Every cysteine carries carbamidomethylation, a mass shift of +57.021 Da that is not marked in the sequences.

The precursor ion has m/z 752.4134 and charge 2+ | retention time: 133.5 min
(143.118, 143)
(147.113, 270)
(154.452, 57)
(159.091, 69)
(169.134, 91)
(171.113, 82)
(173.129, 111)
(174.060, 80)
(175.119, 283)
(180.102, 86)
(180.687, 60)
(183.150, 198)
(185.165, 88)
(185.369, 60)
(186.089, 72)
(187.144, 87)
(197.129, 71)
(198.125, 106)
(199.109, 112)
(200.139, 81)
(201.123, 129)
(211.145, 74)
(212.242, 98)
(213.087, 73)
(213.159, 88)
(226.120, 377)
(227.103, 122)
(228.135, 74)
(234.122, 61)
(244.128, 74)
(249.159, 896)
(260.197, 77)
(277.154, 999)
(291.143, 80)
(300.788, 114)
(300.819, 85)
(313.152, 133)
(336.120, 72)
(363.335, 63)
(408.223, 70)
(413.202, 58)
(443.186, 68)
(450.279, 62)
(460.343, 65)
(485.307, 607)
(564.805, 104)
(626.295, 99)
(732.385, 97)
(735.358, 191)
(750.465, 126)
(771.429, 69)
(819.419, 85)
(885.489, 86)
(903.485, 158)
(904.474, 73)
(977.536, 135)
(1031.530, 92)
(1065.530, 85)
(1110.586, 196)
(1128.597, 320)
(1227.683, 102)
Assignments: y1 147.113, immonium W 159.091, internal-VP-CO 169.134, internal-SL-CO 173.129, internal-VP 197.129, internal-PQ-CO 198.125, internal-SL 201.123, internal-PQ 226.120, a2 249.159, y2 260.197, b2 277.154, internal-PQS 313.152, y4 485.307, y9(2+) 564.805, y7-H2O 885.489, y7 903.485, y9-H2O 1110.586, y9 1128.597, y10 1227.683
Proposed peptides:
* LYVPQSLW(+31.99)PQIK: 85%
* something else: 15%
Modified residues: dioxidation on W8
Theoretical neutral mass: 1502.8133 Da
Share of listed intensity explained: 55%
Bond coverage: 6 of 11
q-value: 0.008
Order not shown by the fragments: L1-Y2, P4-Q5, S6-W8, P9-Q10

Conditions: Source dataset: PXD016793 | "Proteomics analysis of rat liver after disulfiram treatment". Derived from Rattus norvegicus. Sample details: strain: Sprague-Dawley; material: liver; treatment: none (standard diet alone); dose: 0 mg/kg body weight; medium: standard diet; time: 12 weeks. Digested with trypsin. Fragmentation by HCD; spectra measured on Q Exactive.